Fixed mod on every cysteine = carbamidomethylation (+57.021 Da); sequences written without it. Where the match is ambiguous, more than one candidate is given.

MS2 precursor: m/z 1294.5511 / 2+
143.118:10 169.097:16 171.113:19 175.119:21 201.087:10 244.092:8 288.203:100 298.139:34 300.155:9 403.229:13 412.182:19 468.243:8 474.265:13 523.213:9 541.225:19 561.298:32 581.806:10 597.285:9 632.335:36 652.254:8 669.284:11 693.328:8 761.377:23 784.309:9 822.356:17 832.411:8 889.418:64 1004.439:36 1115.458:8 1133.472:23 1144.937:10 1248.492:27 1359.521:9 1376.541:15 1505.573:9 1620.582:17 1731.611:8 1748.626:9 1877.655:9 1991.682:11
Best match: VAEPAENEQDEQDEN[+0.9840]GAEASADLR 0.55 or VAEPAENEQ[+0.9840]DEQDENGAEASADLR 0.15 or VAEPAENEQDEQ[+0.9840]DENGAEASADLR 0.15 or VAEPAEN[+0.9840]EQDEQDENGAEASADLR 0.10
Protein match: Moesin (MSN, P26038)
Protein positions: 472-495
Taxon: Homo sapiens
Measured neutral mass: 2587.088 Da
Labelled peaks (best match):
m/z 143.12: a2
m/z 169.10: int(PA)
m/z 171.11: b2
m/z 175.12: y1
m/z 201.09: int(AE)
m/z 244.09: int(EN)
m/z 288.20: y2
m/z 298.14: int(AEP)
m/z 300.16: b3
m/z 403.23: y3
m/z 412.18: int(PAEN)
m/z 468.24: b5
m/z 474.27: y4
m/z 541.23: int(PAENE)
m/z 561.30: y5
m/z 597.29: b6
m/z 632.34: y6
m/z 669.28: int(PAENEQ)
m/z 761.38: y7
m/z 822.36: b8-H2O
m/z 832.41: y8

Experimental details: The sample was prepared from Homo sapiens. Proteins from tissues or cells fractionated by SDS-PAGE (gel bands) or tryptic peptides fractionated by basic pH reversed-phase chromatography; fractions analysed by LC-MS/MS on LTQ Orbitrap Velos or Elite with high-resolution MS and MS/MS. Peptides were fragmented with HCD.